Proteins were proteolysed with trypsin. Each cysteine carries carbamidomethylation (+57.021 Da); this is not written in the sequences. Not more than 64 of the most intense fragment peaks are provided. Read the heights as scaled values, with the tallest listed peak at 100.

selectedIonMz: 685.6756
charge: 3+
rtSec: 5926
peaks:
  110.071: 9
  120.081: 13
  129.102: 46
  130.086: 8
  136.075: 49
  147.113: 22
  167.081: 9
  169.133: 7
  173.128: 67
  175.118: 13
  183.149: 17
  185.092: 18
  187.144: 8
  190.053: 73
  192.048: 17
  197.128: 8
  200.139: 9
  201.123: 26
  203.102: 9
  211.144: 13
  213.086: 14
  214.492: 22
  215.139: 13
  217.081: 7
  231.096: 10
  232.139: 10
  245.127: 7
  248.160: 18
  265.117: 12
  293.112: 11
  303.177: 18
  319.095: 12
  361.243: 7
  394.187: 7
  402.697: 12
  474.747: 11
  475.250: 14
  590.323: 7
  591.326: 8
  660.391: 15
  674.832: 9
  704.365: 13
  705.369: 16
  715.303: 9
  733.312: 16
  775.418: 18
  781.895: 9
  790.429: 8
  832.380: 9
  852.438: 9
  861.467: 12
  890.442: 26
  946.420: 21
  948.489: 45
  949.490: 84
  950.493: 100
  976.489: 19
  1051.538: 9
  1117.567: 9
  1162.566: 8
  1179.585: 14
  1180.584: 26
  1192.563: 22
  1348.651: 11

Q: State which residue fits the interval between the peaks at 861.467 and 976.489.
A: The gap is 115.022, which matches asparagine (N) with deamidation, residue mass 115.027.

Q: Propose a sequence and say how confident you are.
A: SLYETLGVSEN[Deamidated]ASADEIKK (99%)

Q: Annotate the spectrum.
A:
y1+: 147.113
y7+: 790.429
y8+: 861.467
y9+: 976.489
y11+: 1192.563
y13+: 1348.651
y13++: 674.832
y15++: 781.895
b2+: 201.123
y1-H2O+: 129.102
y1-NH3+: 130.086
a2+: 173.128
imm. Y: 136.075

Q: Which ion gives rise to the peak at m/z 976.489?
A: You are looking at y9+ at m/z 976.489, which corresponds to the last 9 residues (NASADEIKK), charge 1+.